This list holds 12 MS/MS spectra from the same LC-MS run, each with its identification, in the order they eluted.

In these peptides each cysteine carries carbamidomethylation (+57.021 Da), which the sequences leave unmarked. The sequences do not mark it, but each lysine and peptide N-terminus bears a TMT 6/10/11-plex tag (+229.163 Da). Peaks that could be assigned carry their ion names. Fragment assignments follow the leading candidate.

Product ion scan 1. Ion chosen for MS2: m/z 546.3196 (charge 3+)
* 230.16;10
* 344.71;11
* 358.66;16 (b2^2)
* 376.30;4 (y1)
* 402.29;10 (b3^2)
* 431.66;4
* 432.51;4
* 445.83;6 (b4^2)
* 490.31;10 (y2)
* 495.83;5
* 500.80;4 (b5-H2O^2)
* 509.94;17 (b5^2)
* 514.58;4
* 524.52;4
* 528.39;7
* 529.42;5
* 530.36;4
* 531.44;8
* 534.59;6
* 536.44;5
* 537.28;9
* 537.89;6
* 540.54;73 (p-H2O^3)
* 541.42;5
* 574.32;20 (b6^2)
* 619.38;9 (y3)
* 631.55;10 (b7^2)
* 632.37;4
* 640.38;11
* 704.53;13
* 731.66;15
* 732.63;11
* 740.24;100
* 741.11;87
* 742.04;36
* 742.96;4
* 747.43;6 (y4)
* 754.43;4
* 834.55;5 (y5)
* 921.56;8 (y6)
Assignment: KESSQENK
Chance of being right: 99%

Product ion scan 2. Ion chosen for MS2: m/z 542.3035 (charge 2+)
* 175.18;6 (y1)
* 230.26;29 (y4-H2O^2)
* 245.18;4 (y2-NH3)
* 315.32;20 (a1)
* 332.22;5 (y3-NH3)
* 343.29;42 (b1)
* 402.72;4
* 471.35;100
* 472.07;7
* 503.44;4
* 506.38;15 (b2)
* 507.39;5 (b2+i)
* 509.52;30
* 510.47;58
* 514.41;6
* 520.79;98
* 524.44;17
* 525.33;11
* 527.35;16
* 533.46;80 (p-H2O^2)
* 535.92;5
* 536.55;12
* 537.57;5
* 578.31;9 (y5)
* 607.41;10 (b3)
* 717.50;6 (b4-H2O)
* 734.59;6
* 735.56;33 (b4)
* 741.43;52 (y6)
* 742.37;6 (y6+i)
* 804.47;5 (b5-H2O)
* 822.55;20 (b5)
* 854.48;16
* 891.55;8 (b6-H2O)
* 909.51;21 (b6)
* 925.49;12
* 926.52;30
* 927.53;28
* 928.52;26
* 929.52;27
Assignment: IYTQSSR
Chance of being right: 99%

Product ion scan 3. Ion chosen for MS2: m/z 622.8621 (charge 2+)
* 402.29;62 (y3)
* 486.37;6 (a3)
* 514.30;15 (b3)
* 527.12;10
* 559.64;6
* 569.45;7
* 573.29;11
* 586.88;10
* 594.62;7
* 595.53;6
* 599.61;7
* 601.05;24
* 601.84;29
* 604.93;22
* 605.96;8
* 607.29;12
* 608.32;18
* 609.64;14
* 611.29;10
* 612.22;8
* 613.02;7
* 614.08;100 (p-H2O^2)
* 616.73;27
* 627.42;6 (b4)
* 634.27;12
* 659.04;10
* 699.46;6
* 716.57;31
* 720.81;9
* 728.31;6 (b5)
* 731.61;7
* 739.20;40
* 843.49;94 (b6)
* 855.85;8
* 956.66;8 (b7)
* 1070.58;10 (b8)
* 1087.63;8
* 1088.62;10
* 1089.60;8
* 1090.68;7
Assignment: GNLITDLNR
Chance of being right: 95%

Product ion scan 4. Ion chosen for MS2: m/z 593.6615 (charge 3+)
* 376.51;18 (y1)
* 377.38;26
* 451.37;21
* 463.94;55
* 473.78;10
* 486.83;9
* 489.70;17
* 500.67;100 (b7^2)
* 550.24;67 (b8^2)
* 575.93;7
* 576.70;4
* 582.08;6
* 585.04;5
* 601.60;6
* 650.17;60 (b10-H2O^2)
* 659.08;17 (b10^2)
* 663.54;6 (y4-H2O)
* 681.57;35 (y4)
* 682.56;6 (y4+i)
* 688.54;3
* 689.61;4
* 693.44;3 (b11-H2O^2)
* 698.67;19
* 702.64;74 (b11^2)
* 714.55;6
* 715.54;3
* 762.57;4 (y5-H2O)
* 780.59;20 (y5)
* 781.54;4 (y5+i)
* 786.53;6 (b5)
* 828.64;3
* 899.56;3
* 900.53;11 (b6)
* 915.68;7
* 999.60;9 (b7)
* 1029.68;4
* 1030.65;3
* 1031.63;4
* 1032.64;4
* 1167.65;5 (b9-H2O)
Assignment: EEVAQNVVSMSK
Chance of being right: 90%

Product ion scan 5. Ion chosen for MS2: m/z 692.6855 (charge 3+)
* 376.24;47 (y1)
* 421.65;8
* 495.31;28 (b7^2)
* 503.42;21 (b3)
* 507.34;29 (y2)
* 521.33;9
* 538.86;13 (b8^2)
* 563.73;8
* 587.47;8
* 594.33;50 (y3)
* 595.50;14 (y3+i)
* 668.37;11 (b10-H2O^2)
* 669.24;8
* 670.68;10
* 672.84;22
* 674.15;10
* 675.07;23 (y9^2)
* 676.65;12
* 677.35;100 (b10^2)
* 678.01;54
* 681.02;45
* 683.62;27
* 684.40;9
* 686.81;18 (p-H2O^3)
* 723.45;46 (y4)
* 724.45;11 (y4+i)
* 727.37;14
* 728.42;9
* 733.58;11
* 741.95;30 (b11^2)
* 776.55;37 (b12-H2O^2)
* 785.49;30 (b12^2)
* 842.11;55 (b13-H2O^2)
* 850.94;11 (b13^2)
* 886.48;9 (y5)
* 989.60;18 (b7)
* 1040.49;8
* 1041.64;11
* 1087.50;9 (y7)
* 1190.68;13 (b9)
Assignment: TATPQNFSNYESMK
Chance of being right: 99%

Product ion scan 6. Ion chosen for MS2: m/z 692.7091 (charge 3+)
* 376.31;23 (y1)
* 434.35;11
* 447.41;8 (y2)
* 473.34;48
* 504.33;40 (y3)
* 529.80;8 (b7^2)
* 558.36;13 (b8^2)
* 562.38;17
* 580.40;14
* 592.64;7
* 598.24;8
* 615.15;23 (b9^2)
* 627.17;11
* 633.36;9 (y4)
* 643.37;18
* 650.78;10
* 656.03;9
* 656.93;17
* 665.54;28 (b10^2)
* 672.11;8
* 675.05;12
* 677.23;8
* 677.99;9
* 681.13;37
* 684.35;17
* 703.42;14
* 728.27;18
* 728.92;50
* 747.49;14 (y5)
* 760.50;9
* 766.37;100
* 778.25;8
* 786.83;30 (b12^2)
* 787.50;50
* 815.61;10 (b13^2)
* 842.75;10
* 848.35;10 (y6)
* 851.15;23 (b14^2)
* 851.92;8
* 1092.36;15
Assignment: ALDLQQCGLTNEGAK
Chance of being right: 99%

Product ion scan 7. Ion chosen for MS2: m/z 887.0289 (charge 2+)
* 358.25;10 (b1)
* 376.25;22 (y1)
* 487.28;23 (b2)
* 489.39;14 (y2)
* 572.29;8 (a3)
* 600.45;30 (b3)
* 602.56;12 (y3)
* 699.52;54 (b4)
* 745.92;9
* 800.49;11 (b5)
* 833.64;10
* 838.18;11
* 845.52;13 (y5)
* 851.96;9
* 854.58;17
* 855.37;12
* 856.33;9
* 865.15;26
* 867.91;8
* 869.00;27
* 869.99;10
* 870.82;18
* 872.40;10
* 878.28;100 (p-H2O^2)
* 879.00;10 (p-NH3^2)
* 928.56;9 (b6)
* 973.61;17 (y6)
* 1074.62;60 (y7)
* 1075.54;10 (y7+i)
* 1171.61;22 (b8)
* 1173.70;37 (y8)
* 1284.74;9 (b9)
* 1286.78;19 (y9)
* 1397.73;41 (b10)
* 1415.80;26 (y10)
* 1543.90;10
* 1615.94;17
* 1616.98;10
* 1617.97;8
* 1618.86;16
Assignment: QELVTQNELLK
Chance of being right: 99%

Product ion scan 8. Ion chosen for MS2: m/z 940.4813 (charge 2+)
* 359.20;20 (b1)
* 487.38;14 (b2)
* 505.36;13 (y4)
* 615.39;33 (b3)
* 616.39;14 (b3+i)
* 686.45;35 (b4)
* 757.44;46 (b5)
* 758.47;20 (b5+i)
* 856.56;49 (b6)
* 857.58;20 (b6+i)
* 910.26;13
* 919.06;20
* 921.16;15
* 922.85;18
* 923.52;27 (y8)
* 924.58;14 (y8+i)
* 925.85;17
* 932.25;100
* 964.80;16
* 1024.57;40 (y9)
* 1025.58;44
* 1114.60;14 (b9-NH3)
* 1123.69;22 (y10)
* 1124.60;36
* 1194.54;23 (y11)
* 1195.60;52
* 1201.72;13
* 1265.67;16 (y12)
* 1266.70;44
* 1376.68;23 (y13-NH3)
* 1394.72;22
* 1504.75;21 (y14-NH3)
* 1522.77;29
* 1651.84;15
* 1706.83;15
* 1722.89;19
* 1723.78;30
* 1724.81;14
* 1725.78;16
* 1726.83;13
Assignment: EQQAAVTSSIMQAMR
Chance of being right: 99%

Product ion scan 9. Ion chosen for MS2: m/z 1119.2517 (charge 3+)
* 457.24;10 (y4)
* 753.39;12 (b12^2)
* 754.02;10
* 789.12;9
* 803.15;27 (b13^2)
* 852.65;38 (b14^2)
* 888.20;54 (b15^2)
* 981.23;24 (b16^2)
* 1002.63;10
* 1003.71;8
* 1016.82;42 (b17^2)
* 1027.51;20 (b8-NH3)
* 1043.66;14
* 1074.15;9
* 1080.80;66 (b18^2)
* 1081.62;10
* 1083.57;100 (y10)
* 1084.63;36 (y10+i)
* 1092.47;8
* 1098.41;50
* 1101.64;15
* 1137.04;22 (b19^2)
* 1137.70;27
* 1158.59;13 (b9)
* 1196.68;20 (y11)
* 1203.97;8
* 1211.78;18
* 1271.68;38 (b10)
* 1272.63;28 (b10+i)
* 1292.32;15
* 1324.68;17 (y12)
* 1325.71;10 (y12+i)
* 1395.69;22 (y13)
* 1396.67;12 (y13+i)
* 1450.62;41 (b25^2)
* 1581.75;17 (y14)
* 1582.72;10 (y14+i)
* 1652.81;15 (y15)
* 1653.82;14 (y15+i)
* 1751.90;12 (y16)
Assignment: TTPEGSELNIPHVVAWAQIPEETGLPQGR
Chance of being right: 90%

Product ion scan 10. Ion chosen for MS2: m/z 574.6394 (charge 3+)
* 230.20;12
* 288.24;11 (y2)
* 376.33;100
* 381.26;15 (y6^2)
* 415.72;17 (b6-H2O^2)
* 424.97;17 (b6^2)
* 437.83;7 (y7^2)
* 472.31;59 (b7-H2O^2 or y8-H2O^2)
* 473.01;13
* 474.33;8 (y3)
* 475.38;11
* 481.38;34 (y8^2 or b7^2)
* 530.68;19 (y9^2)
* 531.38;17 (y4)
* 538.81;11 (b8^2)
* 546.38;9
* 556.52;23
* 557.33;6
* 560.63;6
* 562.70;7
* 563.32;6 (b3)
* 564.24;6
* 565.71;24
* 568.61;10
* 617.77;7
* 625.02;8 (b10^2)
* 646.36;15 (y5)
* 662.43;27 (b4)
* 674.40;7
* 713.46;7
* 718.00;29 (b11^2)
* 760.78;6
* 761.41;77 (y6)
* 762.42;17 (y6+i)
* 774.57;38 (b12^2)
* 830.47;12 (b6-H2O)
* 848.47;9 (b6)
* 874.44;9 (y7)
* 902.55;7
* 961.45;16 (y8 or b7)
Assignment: GEFVVSLDDGWIR
Chance of being right: 99%

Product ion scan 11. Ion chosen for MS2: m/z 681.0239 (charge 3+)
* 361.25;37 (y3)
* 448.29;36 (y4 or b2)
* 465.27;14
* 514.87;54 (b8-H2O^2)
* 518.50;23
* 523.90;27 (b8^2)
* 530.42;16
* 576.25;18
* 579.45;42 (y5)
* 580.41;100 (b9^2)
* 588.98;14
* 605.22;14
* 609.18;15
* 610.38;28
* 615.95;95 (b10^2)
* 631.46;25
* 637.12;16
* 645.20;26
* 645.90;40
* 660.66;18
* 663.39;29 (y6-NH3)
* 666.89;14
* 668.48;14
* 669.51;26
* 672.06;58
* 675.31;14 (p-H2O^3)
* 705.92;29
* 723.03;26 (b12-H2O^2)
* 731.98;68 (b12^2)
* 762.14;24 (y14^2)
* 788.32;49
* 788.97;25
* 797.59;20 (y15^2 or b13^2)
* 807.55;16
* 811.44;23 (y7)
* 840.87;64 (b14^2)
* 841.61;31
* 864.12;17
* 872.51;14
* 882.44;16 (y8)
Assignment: FAADIISVLAMTMSGER
Chance of being right: 90%

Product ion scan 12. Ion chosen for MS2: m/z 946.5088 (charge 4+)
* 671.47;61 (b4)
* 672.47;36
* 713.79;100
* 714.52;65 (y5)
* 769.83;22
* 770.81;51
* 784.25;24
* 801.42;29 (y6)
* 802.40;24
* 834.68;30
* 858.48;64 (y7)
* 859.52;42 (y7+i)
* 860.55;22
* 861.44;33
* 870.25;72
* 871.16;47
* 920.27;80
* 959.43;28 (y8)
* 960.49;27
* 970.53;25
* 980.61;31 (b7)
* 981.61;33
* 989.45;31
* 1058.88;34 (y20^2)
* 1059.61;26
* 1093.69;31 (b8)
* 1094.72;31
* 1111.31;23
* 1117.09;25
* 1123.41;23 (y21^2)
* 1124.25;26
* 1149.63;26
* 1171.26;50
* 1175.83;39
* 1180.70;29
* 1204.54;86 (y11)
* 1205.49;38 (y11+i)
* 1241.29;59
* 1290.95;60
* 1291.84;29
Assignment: IQSIPLVIGQFLEAVDQNTAIVGSTTGSNYYVR
Chance of being right: 90%

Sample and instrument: The material is from Homo sapiens. Protease for the digest: trypsin. Setup: Orbitrap Fusion Lumos, CID. Low-resolution MS/MS; allow 0.5 m/z on fragment masses.